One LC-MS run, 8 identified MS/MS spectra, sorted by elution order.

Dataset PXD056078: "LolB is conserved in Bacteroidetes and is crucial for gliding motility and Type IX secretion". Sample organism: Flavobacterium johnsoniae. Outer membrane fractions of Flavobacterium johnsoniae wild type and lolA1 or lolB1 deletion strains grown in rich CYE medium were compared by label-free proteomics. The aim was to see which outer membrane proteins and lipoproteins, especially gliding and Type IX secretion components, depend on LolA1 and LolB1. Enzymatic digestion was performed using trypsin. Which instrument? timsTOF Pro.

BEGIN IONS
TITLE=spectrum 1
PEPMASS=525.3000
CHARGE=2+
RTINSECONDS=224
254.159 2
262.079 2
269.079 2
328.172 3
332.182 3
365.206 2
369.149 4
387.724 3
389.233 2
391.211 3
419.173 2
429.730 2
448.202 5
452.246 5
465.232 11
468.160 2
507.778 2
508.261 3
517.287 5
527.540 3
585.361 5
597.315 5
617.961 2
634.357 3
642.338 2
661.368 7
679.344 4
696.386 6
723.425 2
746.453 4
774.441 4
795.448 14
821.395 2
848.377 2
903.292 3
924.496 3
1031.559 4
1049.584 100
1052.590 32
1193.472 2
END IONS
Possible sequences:
  NGRHPVIEK (fairly high, 90%)
Chemical formula: C45H76N16O13
Assignments: b3 (328.17) | b7 2+ (387.72) | y3 (389.23) | b4-NH3 (448.20) | b8 2+ (452.25) | b4 (465.23) | y5 (585.36) | b7 (774.44) | precursor (1049.58)

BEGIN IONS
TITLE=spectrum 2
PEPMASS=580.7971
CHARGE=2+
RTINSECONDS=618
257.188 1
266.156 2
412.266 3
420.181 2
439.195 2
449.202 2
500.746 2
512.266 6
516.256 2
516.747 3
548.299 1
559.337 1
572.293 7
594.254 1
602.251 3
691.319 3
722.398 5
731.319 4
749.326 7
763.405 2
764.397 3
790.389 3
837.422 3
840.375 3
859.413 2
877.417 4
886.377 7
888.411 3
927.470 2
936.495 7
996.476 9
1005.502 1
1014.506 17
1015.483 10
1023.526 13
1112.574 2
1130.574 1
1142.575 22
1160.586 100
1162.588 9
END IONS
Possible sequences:
  HSVDYFHKK (high, 99%)
Chemical formula: C54H77N15O14
Assignments: y3 (412.27) | b4 (439.20) | y8 2+ (512.27) | y4 (559.34) | b5 (602.25) | y5 (722.40) | b6-H2O (731.32) | b6 (749.33) | y6 (837.42) | b7 (886.38) | y7 (936.50) | b8-H2O (996.48) | y8-H2O (1005.50) | y8 (1023.53) | precursor (1160.59)

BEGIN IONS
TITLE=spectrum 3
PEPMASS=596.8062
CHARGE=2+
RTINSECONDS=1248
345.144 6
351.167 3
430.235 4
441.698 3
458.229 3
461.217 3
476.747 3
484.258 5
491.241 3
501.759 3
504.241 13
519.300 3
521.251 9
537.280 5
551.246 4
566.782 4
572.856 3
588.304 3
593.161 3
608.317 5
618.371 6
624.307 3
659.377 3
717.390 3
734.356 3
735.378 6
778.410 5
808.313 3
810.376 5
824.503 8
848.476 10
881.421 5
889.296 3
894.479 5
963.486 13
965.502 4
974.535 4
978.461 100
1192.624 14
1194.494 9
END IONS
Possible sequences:
  TQDLITGTTDK (fairly high, 90%)
Chemical formula: C49H85N13O21
Assignments: b3 (345.14) | b4 (458.23) | y5 (521.25) | y10-H2O 2+ (537.28) | precursor-NH3 2+ (588.30) | y7-H2O (717.39) | y7 (735.38) | y8 (848.48) | y9 (963.49)

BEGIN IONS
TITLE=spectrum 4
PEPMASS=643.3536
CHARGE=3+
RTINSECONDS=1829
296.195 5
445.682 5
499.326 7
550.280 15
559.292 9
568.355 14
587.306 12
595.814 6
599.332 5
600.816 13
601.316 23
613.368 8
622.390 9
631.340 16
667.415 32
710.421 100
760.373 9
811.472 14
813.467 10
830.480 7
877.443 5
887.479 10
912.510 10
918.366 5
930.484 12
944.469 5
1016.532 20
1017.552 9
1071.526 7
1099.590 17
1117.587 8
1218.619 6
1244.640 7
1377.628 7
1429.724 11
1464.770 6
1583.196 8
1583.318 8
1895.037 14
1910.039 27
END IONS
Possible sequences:
  KQPITVYGETTPNPAALK (fairly high, 90%)
Chemical formula: C87H142N22O27
Assignments: y5 (499.33) | b10 2+ (559.29) | b5 (568.36) | b11-H2O 2+ (600.82) | b11-NH3 2+ (601.32) | y6 (613.37) | b6 (667.42) | y7 (710.42) | y8 (811.47) | b7 (830.48) | y9 (912.51) | b9 (1016.53) | b10-H2O (1099.59) | b10 (1117.59) | b11 (1218.62) | y12-NH3 (1244.64) | b13 (1429.72)

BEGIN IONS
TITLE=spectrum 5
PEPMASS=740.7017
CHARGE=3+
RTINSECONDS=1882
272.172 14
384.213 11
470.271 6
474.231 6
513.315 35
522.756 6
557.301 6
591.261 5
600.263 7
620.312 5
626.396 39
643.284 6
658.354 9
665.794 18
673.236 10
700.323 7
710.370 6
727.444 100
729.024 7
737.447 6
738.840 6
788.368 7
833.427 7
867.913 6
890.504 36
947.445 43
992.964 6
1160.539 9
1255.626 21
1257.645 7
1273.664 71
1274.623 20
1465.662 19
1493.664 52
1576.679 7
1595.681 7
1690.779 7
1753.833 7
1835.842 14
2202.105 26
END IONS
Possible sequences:
  NKNISTSSDPDGNYTLQLPR (high, 99%)
Chemical formula: C93H150N28O35
Assignments: y2 (272.17) | b4 (470.27) | b9 2+ (474.23) | y4 (513.32) | b10 2+ (522.76) | b5 (557.30) | b12-NH3 2+ (600.26) | y5 (626.40) | b6 (658.35) | b13 2+ (665.79) | y6 (727.44) | y7 (890.50) | b9 (947.45) | y11-H2O (1255.63) | y11 (1273.66) | a14 (1465.66) | b14 (1493.66) | b15-H2O (1576.68) | b16-NH3 (1690.78) | b17 (1835.84)

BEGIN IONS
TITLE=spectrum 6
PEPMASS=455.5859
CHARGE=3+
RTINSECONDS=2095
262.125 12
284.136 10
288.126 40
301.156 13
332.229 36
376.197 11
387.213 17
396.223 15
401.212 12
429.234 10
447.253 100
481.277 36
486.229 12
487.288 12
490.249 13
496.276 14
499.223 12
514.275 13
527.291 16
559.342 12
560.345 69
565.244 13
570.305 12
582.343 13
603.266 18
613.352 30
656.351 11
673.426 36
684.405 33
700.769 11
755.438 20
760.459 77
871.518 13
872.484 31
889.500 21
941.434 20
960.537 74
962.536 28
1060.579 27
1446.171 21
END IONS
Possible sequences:
  TGFVAESLLDGKK (high, 99%)
Chemical formula: C61H101N15O20
Assignments: y3 (332.23) | internal SLLD (429.23) | y4 (447.25) | y5 (560.35) | y6 (673.43) | y7 (760.46) | y8-NH3 (872.48) | y8 (889.50) | y9 (960.54)

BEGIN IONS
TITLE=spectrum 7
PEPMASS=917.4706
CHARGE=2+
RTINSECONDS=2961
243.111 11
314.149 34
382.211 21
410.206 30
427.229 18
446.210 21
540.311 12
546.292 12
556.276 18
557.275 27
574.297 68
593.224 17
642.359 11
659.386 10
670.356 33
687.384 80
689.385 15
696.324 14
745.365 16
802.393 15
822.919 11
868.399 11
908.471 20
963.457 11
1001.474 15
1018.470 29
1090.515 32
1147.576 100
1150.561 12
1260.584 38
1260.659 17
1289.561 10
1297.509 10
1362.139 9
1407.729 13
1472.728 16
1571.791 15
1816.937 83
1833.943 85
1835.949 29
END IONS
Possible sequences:
  QNAIFIPSEMITNDIK (fairly high, 90%)
Chemical formula: C81H132N20O26S
Assignments: b2 (243.11) | b3 (314.15) | b4-NH3 (410.21) | b4 (427.23) | b5-NH3 (557.28) | b5 (574.30) | b6-NH3 (670.36) | b6 (687.38) | precursor-H2O 2+ (908.47) | y10 (1147.58) | y11 (1260.66) | y12 (1407.73) | precursor (1833.94)

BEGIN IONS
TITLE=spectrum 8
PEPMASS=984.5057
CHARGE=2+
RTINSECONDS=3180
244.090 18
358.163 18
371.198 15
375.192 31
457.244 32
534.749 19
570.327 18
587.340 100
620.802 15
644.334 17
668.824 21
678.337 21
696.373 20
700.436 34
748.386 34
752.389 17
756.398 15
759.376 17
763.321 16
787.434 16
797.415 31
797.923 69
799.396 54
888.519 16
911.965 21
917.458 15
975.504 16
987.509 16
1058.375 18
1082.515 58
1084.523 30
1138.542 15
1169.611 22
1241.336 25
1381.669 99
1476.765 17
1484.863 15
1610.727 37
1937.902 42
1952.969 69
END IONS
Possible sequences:
  EIQKGENPDAWILVENL (fairly high, 90%)
Chemical formula: C88H138N22O29
Assignments: y3-NH3 (358.16) | b3 (371.20) | y3 (375.19) | y5 (587.34) | internal PDAWIL (696.37) | y6 (700.44) | b14 2+ (797.42) | b7 (799.40) | precursor-H2O 2+ (975.50) | b10 (1082.52) | y10 (1169.61) | b12 (1381.67) | b13-H2O (1476.77)